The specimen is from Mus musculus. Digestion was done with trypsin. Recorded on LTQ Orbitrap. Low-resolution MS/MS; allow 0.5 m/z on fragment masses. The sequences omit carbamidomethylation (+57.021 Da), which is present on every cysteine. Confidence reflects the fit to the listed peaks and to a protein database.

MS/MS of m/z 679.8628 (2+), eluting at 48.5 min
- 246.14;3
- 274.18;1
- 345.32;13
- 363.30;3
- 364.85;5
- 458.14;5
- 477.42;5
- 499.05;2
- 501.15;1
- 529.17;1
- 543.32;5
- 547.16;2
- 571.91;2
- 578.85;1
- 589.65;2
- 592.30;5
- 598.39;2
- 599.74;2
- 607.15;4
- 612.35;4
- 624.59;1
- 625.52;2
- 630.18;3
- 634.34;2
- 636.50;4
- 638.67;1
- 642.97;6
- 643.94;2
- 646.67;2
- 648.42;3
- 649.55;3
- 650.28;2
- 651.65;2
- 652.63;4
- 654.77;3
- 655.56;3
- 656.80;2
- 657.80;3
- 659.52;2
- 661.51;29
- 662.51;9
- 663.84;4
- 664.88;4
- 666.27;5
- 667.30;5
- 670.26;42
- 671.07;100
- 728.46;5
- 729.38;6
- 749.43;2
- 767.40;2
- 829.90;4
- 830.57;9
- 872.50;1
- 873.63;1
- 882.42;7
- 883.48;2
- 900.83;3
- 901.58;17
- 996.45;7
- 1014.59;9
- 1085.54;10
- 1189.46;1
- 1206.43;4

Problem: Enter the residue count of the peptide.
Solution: 12 residues long.

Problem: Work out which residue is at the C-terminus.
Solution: K, that is, lysine.

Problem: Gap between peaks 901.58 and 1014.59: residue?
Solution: The gap amounts to 113.01; the matching residue is leucine or isoleucine (L/I) at residue mass 113.08.

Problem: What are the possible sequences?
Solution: CLALATHDNPLK[Label:13C(6)], confident, 99%

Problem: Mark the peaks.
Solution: y3 (363.30); y4 (477.42); y5 (592.30); y6 (729.38); y7 (830.57); y8 (901.58); y9 (1014.59); y10 (1085.54); y10++ (543.32); b4 (458.14); b6 (630.18); b7 (767.40); b8 (882.42); b9 (996.45); b11 (1206.43); b6-H2O (612.35); a2 (246.14); b3 or y3-H2O (345.32); parent-H2O++ (671.07)

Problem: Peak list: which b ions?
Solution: b4, b6, b7, b8, b9 and b11.

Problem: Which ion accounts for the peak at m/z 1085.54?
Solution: That peak, m/z 1085.54, is y10: the last 10 residues (ALATHDNPLK), charge 1+.

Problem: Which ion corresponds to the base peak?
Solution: m/z 671.07 = parent-H2O++; the whole peptide after loss of water.